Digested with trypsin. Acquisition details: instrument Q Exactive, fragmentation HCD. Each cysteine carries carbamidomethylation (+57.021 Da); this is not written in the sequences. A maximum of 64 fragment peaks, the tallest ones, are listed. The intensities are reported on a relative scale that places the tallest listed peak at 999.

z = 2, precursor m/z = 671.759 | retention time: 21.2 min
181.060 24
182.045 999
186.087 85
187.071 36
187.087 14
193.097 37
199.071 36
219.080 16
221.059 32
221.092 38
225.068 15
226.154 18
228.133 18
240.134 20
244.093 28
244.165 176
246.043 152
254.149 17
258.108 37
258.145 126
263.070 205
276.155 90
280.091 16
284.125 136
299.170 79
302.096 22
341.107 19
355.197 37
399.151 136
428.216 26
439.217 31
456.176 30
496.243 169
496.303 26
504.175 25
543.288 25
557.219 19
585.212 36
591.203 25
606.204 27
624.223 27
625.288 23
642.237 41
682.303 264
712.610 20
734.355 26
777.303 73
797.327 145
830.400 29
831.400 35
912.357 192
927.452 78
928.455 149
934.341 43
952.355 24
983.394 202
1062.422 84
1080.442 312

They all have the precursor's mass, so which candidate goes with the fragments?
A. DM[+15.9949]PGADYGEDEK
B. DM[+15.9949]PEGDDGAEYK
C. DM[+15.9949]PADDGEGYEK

Answer: C (DM[+15.9949]PADDGEGYEK).

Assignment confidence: high, 99%
Annotation: 1080.442: y10, 682.303: y6, 263.070: b2, 983.394: y9, 912.357: y8, 496.243: y4, 797.327: y7, 399.151: internal PADD, 284.125: internal PAD, 258.145: y2-H2O, 276.155: y2, 199.071: b2-CH4SO, 585.212: internal PADDGE, 439.217: y3, 244.093: internal GEG, 625.288: y5, 302.096: internal ADD